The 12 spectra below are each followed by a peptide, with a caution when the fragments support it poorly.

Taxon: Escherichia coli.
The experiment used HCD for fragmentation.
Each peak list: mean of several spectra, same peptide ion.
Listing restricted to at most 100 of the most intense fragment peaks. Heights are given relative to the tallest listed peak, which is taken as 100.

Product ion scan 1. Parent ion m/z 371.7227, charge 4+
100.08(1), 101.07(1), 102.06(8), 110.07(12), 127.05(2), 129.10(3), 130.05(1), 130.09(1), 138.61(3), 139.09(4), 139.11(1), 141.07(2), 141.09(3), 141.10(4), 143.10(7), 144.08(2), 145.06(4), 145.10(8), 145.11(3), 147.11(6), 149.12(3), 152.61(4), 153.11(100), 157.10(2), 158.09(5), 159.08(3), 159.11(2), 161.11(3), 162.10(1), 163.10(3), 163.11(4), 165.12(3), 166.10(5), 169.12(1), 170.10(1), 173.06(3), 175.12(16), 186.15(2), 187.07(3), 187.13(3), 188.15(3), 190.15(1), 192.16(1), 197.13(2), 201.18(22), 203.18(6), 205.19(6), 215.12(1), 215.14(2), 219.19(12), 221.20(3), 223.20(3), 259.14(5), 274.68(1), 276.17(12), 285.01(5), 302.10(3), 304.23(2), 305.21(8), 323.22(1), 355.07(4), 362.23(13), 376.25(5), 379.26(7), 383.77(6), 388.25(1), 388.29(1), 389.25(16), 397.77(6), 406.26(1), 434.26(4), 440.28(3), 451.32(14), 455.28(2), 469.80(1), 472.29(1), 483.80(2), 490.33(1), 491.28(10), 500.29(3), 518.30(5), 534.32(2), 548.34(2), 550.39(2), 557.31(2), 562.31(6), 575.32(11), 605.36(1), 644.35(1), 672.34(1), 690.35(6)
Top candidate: [iTRAQ8plex]-GK[iTRAQ8plex]N[Deamidated]GELTR [firm]
Monoisotopic mass: 1482.8616 Da
Species: Escherichia coli
Fragment matches: immonium E 102.06, y1-NH3 158.09, y1 175.12, y2-NH3 259.14, y2 276.17, int N[Deamidated]GE 302.10, tag ion 305.21, b1 362.23, y3 389.25, b2++ 397.77, b3++ 455.28, b4++ 483.80, y4-H2O 500.29, y4 518.30, y5-H2O 557.31, y5 575.32, int K[iTRAQ8plex]N[Deamidated]G 605.36, y6-H2O 672.34, y6 690.35

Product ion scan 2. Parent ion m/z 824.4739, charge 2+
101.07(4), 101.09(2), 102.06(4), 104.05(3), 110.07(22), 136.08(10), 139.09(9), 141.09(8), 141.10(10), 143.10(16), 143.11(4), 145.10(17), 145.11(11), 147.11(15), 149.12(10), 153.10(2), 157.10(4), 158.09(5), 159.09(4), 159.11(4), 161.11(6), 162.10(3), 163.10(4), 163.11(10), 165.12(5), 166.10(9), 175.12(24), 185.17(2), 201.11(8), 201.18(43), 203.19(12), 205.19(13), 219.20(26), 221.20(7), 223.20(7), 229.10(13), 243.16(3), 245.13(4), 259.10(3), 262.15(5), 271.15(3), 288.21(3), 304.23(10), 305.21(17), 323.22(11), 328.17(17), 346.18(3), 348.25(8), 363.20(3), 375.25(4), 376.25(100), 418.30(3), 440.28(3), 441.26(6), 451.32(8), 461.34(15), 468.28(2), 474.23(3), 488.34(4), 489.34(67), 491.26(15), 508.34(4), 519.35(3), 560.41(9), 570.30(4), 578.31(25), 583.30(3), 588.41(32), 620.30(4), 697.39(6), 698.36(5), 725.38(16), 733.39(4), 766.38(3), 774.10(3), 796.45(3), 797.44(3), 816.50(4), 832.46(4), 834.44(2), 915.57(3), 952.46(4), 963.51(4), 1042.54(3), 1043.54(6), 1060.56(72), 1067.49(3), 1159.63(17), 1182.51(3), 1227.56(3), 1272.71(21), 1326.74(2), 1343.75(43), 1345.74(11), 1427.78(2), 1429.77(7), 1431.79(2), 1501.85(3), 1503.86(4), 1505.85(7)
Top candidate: [iTRAQ8plex]-ALVPMVIEQTSR [firm]
Monoisotopic mass: 1646.9332 Da
Species: Escherichia coli
Fragment matches: immonium Q 101.07, immonium E 102.06, immonium M 104.05, y1-NH3 158.09, y1 175.12, int PM-CO 201.11, int PM 229.10, y2-NH3 245.13, y2 262.15, tag ion 305.21, int VPM 328.17, y3-NH3 346.18, a1 348.25, y3 363.20, b1 376.25, int LVPM 441.26, a2 461.34, y4-NH3 474.23, b2 489.34, y4 491.26, a3 560.41, int PMVIE 570.30, b3 588.41, y5 620.30, int PMVIEQ 698.36, y6 733.39, b5 816.50, y7 832.46, b6 915.57, y8 963.51, y9-H2O 1042.54, y9-NH3 1043.54, y9 1060.56, y10 1159.63, y11 1272.71

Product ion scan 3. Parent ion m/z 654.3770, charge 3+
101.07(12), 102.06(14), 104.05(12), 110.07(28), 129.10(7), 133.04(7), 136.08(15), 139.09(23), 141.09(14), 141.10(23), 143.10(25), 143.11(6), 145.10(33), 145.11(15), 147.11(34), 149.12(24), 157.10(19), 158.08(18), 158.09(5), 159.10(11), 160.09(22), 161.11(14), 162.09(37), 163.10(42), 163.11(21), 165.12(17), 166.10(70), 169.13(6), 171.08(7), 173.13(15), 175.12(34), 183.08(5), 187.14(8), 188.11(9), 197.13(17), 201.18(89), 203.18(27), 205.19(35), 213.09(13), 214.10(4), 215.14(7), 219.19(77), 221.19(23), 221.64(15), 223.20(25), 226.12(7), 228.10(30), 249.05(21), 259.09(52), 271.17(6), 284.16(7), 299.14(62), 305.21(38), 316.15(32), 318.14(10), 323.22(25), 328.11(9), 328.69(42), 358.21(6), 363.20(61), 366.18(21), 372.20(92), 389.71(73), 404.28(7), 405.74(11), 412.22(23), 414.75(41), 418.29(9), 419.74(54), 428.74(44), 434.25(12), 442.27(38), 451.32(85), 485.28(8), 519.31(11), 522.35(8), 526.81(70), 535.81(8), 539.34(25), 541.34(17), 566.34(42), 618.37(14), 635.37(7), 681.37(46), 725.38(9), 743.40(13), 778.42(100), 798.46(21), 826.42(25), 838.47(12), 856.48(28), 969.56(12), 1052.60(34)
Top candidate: [iTRAQ8plex]-HVDSLITIPN[Deamidated]DK[iTRAQ8plex] [firm]
Monoisotopic mass: 1960.1091 Da
Species: Escherichia coli
Fragment matches: immonium H 110.07, b1++ 221.64, b2++ 271.17, tag ion 305.21, int DSL 316.15, int PN[Deamidated]D 328.11, b3++ 328.69, b4-H2O++ 363.20, b4++ 372.20, y4++ 389.71, b5-H2O++ 419.74, b5++ 428.74, b1 442.27, y1 451.32, b6++ 485.28, b7-H2O++ 526.81, b7++ 535.81, b2 541.34, y2 566.34, y3 681.37, b4-H2O 725.38, b4 743.40, y4 778.42, b5-H2O 838.47, b5 856.48, b6 969.56, b7-H2O 1052.60

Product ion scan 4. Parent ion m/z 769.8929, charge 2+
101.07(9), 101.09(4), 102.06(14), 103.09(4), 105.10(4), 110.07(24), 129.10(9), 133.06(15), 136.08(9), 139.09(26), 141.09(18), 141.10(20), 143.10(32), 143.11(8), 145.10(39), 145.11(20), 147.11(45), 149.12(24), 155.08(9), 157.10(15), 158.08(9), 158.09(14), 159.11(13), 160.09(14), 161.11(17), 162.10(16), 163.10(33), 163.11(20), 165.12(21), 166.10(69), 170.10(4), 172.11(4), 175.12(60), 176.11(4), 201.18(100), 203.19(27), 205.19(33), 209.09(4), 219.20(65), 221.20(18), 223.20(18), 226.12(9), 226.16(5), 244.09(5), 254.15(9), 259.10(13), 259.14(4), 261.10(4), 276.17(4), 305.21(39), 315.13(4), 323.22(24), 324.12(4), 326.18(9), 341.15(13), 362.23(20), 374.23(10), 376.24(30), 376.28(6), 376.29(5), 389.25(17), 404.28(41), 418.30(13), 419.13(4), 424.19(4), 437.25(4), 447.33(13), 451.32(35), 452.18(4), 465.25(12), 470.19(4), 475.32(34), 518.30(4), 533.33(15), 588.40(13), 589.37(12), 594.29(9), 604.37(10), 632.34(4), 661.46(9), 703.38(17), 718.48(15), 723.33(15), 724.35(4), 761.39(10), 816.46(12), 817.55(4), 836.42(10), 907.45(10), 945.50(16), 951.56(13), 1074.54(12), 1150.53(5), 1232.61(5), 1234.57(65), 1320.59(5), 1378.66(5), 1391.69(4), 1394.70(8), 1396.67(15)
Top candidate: [iTRAQ8plex]-C[Carbamidomethyl]EEIANELTR [good]
Monoisotopic mass: 1537.7713 Da
Species: Escherichia coli
Fragment matches: immonium E 102.06, y1-NH3 158.09, y1 175.12, y2-NH3 259.14, y2 276.17, tag ion 305.21, y3 389.25, a1 437.25, b1 465.25, y4 518.30, b2 594.29, y5 632.34, y6 703.38, b3 723.33, b3 isotope 724.35, parent-NH3++ 761.39, y7 816.46, b4 836.42, b5 907.45, y8 945.50, y9 1074.54, b7 1150.53

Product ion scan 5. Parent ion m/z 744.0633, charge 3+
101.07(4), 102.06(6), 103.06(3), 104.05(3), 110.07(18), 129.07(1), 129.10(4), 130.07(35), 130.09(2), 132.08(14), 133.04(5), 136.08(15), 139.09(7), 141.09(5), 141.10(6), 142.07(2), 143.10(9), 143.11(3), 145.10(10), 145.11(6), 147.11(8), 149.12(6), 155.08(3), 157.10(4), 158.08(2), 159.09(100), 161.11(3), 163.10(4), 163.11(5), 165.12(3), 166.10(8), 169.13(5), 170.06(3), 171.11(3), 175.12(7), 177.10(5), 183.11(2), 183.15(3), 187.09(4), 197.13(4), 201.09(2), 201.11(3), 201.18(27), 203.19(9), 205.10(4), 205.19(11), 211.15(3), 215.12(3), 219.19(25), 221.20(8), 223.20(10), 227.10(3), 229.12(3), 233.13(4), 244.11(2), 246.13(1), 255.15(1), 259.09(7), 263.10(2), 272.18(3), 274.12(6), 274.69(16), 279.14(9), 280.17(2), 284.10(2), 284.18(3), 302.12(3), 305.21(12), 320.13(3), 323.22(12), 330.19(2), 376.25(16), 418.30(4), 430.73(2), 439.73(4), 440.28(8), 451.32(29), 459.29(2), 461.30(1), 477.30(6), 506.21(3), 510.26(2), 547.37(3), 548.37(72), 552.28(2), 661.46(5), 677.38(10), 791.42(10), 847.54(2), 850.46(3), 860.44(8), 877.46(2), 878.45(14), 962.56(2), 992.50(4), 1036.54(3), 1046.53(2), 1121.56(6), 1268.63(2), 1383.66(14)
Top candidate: [iTRAQ8plex]-ATAENSWGFDWLPK[iTRAQ8plex] [firm]
Monoisotopic mass: 2229.1680 Da
Species: Escherichia coli
Fragment matches: immonium E 102.06, immonium W 159.09, int GF-CO 177.10, int LP-CO 183.15, int AE 201.09, int GF 205.10, int LP 211.15, int WG 244.11, int SW-CO 246.13, int FD 263.10, int SW 274.12, y2++ 274.69, int DW 302.12, tag ion 305.21, int GFD 320.13, b1 376.25, y1 451.32, b2-H2O 459.29, b2 477.30, int WGFD 506.21, y2 548.37, y3 661.46, b4 677.38, b5 791.42, y4 847.54, a6 850.46, b6-H2O 860.44, y12++ 877.46, b6 878.45, y5 962.56, b7-H2O 1046.53, b8 1121.56, b9 1268.63, b10 1383.66

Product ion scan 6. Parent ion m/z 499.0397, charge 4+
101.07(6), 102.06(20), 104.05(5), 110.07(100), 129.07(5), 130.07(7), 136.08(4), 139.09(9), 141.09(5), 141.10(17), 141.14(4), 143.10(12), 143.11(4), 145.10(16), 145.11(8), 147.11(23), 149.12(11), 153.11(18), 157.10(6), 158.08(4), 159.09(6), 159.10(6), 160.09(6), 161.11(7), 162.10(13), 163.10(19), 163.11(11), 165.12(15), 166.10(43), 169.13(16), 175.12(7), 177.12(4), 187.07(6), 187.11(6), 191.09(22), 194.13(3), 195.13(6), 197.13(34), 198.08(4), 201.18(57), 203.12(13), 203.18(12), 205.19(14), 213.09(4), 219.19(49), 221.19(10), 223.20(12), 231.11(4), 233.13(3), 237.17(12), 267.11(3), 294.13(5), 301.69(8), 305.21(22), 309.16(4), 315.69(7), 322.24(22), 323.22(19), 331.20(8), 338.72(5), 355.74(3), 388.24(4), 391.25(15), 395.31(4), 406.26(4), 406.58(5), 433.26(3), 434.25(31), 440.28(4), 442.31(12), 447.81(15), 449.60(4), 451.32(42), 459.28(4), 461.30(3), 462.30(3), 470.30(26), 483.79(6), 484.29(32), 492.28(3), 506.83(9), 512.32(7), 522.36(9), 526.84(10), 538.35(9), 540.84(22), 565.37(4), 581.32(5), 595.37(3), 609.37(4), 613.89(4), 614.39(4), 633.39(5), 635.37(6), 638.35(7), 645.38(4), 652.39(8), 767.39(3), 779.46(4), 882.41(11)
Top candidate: [iTRAQ8plex]-EFGEDVEK[iTRAQ8plex]K[iTRAQ8plex] [good]
Monoisotopic mass: 1992.1296 Da
Species: Escherichia coli
Fragment matches: immonium E 102.06, tag ion 305.21, a1 406.26, b1 434.25, y2++ 442.31, y1 451.32, y3++ 506.83, b2 581.32, y5++ 613.89, y5++ isotope 614.39, b3 638.35, b4 767.39, b5 882.41

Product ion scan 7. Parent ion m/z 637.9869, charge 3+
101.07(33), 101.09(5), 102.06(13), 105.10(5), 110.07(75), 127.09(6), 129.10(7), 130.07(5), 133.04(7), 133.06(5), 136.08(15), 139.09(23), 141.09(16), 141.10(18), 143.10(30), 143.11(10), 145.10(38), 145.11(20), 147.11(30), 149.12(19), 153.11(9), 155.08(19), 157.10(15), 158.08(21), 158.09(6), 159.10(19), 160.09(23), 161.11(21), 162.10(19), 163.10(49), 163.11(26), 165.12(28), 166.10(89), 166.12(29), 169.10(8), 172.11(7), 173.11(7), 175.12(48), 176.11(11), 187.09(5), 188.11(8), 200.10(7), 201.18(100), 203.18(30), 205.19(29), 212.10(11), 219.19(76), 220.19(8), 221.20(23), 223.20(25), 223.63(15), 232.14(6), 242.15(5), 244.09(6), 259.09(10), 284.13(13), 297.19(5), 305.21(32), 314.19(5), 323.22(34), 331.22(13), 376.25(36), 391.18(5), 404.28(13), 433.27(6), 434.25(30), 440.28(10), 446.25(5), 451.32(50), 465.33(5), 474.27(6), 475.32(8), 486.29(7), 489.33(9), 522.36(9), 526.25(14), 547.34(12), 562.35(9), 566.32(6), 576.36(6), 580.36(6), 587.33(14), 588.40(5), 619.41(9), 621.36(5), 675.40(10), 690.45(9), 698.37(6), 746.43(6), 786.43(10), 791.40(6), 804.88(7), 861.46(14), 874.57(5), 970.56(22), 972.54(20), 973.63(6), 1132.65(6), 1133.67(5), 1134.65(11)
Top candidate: [iTRAQ8plex]-ELQADAQAYGDDRR [good]
Monoisotopic mass: 1910.9389 Da
Species: Escherichia coli
Fragment matches: immonium Q 101.07, immonium E 102.06, immonium Y 136.08, y1-NH3 158.09, y2++ 166.12, y1 175.12, y3++ 223.63, tag ion 305.21, y2-NH3 314.19, y2 331.22, y6++ 391.18, b1 434.25, y3 446.25, y9++ 526.25, b2 547.34, b3 675.40, b4 746.43, b5 861.46

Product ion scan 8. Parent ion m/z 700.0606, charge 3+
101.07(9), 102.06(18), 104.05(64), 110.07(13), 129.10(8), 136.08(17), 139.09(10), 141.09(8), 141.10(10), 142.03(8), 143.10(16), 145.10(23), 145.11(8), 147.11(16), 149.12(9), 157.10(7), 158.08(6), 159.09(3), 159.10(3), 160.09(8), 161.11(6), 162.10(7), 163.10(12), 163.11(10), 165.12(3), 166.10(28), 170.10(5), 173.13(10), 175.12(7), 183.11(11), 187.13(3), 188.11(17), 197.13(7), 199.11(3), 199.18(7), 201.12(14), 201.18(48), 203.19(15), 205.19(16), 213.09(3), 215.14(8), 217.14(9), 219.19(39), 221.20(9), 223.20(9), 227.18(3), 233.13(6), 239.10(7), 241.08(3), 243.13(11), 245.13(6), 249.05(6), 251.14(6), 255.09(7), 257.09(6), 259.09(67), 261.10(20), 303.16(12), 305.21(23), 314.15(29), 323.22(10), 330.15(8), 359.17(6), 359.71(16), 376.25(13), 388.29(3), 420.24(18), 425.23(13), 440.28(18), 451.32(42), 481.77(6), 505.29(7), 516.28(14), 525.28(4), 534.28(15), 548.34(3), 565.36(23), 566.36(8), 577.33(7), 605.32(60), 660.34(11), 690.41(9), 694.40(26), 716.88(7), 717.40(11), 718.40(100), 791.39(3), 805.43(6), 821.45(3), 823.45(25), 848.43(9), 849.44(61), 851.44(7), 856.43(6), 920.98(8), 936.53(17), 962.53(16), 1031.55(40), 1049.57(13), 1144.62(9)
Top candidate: [iTRAQ8plex]-DNALMLSLLEENK[iTRAQ8plex] [firm]
Monoisotopic mass: 2097.1601 Da
Species: Escherichia coli
Fragment matches: immonium E 102.06, immonium M 104.05, tag ion 305.21, b1 420.24, y1 451.32, b2 534.28, y2-NH3 548.34, y2 565.36, y2 isotope 566.36, a3 577.33, b3 605.32, a4 690.41, y3 694.40, b4 718.40, y4-H2O 805.43, a5 821.45, y4 823.45, b5 849.44, y5 936.53, b6 962.53, b7-H2O 1031.55, b7 1049.57

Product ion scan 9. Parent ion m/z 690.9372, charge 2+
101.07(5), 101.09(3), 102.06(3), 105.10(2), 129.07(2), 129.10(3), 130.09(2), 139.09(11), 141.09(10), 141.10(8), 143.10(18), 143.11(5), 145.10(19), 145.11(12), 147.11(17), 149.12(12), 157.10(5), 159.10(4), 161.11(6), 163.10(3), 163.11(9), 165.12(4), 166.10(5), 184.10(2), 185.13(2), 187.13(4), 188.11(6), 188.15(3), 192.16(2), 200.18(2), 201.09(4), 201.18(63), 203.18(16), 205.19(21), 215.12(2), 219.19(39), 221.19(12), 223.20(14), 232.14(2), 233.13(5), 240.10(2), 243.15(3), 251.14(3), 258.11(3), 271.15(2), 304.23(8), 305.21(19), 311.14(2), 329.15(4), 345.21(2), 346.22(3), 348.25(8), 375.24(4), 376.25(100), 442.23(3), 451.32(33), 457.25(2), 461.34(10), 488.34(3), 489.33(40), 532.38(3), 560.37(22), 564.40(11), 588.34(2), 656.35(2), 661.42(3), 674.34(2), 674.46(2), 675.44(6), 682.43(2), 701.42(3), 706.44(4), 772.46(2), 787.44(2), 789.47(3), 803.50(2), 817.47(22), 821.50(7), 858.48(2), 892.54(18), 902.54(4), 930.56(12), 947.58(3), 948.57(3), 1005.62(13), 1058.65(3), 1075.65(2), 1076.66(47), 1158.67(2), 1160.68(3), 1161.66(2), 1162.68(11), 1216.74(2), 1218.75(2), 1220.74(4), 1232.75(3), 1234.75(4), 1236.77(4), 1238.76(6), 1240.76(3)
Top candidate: [iTRAQ8plex]-ALAEQLK[iTRAQ8plex] [tentative] / [iTRAQ8plex]-AIAEQLK[iTRAQ8plex] [tentative]
Fragment matches (first sequence): immonium Q 101.07, immonium E 102.06, tag ion 305.21, int AEQ-H2O 311.14, int AEQ 329.15, a1 348.25, b1 376.25, int LAEQ 442.23, y1 451.32, a2 461.34, b2 489.33, a3 532.38, b3 560.37, y2 564.40, y3-H2O 674.46, y3-NH3 675.44, a5 789.47, y4-H2O 803.50, b5 817.47, y4 821.50, y5 892.54, b6 930.56, y6 1005.62

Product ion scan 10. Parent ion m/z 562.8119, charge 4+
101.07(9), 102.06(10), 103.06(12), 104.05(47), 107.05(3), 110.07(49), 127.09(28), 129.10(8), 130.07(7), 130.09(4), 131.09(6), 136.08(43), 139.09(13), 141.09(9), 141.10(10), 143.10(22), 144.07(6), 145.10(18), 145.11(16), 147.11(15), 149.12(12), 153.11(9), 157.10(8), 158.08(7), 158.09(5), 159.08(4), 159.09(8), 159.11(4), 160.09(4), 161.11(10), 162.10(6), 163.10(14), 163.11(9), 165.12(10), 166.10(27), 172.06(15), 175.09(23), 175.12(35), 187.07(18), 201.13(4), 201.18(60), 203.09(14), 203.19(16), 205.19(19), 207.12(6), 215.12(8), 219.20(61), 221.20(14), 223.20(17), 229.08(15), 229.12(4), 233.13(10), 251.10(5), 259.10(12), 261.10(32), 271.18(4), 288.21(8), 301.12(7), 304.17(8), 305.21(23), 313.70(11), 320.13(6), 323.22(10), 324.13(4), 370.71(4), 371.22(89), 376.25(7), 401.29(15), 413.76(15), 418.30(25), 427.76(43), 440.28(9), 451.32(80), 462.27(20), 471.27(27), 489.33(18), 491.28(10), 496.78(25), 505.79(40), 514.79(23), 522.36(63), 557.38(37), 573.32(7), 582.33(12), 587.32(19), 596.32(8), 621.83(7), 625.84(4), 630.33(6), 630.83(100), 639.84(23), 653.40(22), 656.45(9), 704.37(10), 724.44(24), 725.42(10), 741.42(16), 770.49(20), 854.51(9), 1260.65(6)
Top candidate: [iTRAQ8plex]-IAHDISSYSFVAMAK[iTRAQ8plex] [firm]
Monoisotopic mass: 2247.2183 Da
Species: Escherichia coli
Fragment matches: immonium M 104.05, immonium H 110.07, immonium Y 136.08, int AM-CO 175.09, int IS 201.13, int AM 203.09, int DI 229.12, int SY 251.10, tag ion 305.21, b3++ 313.70, int AHD 324.13, b4++ 371.22, b1 418.30, b5++ 427.76, y1 451.32, b6-H2O++ 462.27, b6++ 471.27, b2 489.33, b7-H2O++ 505.79, b7++ 514.79, y2 522.36, b8++ 596.32, b9-H2O++ 630.83, b9++ 639.84, y3 653.40, b10-H2O++ 704.37, y4 724.44, b4 741.42, b5 854.51, b9-H2O 1260.65

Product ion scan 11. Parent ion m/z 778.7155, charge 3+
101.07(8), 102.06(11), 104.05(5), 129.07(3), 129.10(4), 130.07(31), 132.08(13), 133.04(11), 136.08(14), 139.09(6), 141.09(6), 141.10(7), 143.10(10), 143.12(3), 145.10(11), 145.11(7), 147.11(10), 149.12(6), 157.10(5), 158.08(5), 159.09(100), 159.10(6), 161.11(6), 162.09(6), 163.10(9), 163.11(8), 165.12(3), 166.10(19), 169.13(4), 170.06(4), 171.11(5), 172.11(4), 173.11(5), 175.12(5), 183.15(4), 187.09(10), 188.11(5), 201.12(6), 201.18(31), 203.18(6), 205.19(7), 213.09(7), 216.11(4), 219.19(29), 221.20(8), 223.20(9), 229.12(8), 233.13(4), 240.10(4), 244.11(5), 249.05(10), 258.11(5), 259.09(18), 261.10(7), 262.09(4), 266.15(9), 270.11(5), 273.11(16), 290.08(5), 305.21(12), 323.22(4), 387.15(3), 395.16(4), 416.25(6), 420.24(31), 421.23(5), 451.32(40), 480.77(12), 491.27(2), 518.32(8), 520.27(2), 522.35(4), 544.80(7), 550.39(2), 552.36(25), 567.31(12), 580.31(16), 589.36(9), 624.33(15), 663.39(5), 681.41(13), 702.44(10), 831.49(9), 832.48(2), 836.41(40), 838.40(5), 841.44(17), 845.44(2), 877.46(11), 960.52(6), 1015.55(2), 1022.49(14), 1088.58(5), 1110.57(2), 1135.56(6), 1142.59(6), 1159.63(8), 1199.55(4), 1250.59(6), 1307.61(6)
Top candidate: [iTRAQ8plex]-DFGPDWLDGWC[Carbamidomethyl]ETK[iTRAQ8plex] [firm]
Monoisotopic mass: 2333.1248 Da
Species: Escherichia coli
Fragment matches: immonium E 102.06, immonium C(cam) 133.04, immonium W 159.09, int GPD 270.11, tag ion 305.21, b1 420.24, y1 451.32, y2 552.36, b2 567.31, b3 624.33, y3-H2O 663.39, y3 681.41, b5 836.41, y4 841.44, b6 1022.49, b7 1135.56, y7 1199.55, b8 1250.59, b9 1307.61

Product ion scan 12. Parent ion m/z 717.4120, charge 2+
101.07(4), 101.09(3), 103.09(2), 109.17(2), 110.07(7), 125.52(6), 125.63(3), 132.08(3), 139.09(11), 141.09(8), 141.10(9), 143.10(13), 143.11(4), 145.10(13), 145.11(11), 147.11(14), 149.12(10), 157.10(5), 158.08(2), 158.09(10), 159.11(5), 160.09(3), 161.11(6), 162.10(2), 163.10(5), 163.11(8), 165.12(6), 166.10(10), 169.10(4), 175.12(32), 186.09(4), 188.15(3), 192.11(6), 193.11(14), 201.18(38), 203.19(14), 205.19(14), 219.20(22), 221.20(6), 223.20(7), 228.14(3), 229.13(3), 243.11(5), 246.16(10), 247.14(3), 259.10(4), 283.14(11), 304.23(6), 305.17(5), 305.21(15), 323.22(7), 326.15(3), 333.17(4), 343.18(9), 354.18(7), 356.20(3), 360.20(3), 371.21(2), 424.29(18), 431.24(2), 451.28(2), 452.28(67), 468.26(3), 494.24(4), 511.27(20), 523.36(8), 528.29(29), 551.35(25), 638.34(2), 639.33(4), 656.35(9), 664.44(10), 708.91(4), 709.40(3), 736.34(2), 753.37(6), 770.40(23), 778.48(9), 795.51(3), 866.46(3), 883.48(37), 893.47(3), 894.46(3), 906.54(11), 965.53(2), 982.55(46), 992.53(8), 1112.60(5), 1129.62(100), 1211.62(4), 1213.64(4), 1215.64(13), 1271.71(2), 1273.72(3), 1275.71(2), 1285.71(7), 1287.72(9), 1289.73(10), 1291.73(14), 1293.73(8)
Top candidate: [iTRAQ8plex]-FVLNQPANAR [firm]
Monoisotopic mass: 1432.8094 Da
Species: Escherichia coli
Fragment matches: immonium Q 101.07, y1-NH3 158.09, y1 175.12, y2-NH3 229.13, y2 246.16, int PAN 283.14, tag ion 305.21, y3-NH3 343.18, int PANA 354.18, int LNQ 356.20, y3 360.20, a1 424.29, y4 431.24, b1 452.28, y5-NH3 511.27, a2 523.36, y5 528.29, b2 551.35, y6-NH3 639.33, y6 656.35, b3 664.44, parent-NH3++ 708.91, parent-NH3++ isotope 709.40, y7-NH3 753.37, y7 770.40, b4 778.48, y8-NH3 866.46, y8 883.48, b5 906.54, y9-NH3 965.53, y9 982.55